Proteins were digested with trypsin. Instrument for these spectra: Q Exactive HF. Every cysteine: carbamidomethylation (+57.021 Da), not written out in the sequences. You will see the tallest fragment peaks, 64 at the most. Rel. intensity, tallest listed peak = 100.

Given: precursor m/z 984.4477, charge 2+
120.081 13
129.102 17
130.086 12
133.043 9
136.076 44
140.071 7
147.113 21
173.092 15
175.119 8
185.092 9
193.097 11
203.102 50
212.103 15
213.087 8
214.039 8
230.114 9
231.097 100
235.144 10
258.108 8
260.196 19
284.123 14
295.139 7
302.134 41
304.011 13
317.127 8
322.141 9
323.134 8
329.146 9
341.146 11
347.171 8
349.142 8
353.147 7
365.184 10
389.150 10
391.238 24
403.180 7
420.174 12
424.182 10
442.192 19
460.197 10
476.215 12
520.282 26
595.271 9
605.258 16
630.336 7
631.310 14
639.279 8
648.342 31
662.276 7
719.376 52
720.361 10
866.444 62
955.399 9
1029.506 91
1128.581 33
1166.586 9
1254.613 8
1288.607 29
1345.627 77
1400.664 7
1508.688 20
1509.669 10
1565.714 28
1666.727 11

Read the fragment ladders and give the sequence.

With a charge of 2+, the precursor at m/z 984.4477 amounts to 1966.881 Da as a neutral molecule.

The y ladder begins at 19.018 (water plus a proton) and is read from the C-terminus:
y1 147.113: +128.095 = K
y2 260.196: +113.083 = L/I
y3 391.238: +131.042 = M
y4 520.282: +129.044 = E
y5 648.342: +128.060 = Q
y6 719.376: +71.034 = A
y7 866.444: +147.068 = F
y8 1029.506: +163.062 = Y
y9 1128.581: +99.075 = V
y10 1288.607: +160.026 = C(+57.02)
y11 1345.627: +57.020 = G
y12 1508.688: +163.061 = Y
y13 1565.714: +57.026 = G
The whole peptide (MH+) lies 402.17 above the last y ion, matching a stretch of undetermined residues

From the N-terminus, the b series, with one proton (1.007) as its origin:
b2 231.097: +230.090 = maybe E + T, or M + V; order not shown
b3 302.134: +71.037 = A
b4 403.180: +101.046 = T

Partial sequence: [230.090 Da]ATGYGCVYFAQEMLK. L = Leu or Ile.

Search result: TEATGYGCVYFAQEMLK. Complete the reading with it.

TE accounts for the 230.090 gap (calc. 230.090).
Total: 1966.880 Da calculated, 1966.881 Da from the precursor.

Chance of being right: 99%
Identified fragments: 120.081 = immonium F | 129.102 = y1-H2O+ | 130.086 = y1-NH3+ | 133.043 = immonium C(cam) | 136.076 = immonium Y | 147.113 = y1+ | 173.092 = internal AT | 203.102 = a2+ | 212.103 = internal ATG-H2O | 213.087 = b2-H2O+ | 230.114 = internal ATG | 231.097 = b2+ | 258.108 = internal QE | 260.196 = y2+ | 284.123 = b3-H2O+ | 302.134 = b3+ | 317.127 = internal GCV | 322.141 = internal TGY | 329.146 = internal AQE | 347.171 = internal FAQ | 389.150 = internal QEM | 391.238 = y3+ | 403.180 = b4+ | 442.192 = b5-H2O+ | 476.215 = internal FAQE | 520.282 = y4+ | 605.258 = b6-H2O+ | 631.310 = y5-NH3+ | 648.342 = y5+ | 662.276 = b7-H2O+ | 719.376 = y6+ | 866.444 = y7+ | 1029.506 = y8+ | 1128.581 = y9+ | 1288.607 = y10+ | 1345.627 = y11+ | 1508.688 = y12+ | 1565.714 = y13+